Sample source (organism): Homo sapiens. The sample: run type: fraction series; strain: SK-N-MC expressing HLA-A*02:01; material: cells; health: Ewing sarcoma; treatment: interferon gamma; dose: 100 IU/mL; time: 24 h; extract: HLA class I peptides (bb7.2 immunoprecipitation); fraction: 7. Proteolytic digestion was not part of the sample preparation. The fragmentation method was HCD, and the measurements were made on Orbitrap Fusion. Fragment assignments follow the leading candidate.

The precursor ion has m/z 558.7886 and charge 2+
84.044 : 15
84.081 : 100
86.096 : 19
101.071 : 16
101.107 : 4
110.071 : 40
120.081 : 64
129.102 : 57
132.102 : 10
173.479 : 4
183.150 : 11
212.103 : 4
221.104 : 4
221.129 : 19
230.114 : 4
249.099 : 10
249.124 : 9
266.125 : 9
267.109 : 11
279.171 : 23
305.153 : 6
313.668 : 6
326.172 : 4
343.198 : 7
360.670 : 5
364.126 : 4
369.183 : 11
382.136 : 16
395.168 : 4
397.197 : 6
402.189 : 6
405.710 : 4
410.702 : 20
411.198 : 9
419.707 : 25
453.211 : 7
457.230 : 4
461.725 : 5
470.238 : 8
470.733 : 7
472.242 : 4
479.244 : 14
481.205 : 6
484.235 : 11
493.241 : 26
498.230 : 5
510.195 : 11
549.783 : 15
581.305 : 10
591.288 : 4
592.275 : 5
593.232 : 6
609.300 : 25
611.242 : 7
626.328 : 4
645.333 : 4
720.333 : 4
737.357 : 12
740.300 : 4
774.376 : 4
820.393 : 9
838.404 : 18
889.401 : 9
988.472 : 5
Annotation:
- 132.102: y1
- 279.171: y2
- 645.333: y5
- 774.376: y6
- 889.401: y7
- 988.472: y8
- 343.198: b3
- 472.242: b4
- 609.300: b5
- 305.153: b5 2+
- 737.357: b6
- 369.183: b6 2+
- 838.404: b7
- 419.707: b7 2+
- 493.241: b8 2+
- 326.172: b3-NH3
- 591.288: b5-H2O
- 592.275: b5-NH3
- 720.333: b6-NH3
- 360.670: b6-NH3 2+
- 820.393: b7-H2O
- 410.702: b7-H2O 2+
- 484.235: b8-H2O 2+
- 101.107: a1
- 581.305: a5
- 549.783: precursor-H2O 2+
- 212.103: internal QT-H2O
- 221.129: internal TF-CO
- 230.114: internal QT
- 249.099: internal EH-H2O
- 249.124: internal TF
- 266.125: internal HQ
- 267.109: internal EH
- 364.126: internal DEH-H2O
- 382.136: internal DEH
- 395.168: internal EHQ
- 481.205: internal VDEH
- 510.195: internal DEHQ
- 84.044: imm(E-H2O)
- 84.081: imm(K-NH3)
- 86.096: imm(L/I)
- 101.071: imm(Q)
- 110.071: imm(H)
- 120.081: imm(F)
Assignment: KVDEHQTFL [near certain]
Chemical formula: C50H77N13O16 | Calculated mass: 1115.5611 Da | Precursor error: +1.4 ppm | Protein match: FAST kinase domain-containing protein 3, mitochondrial (FASTKD3, Q14CZ7) | Location: 269-277 | Species: Homo sapiens | Precursor neutral mass: 1115.563 Da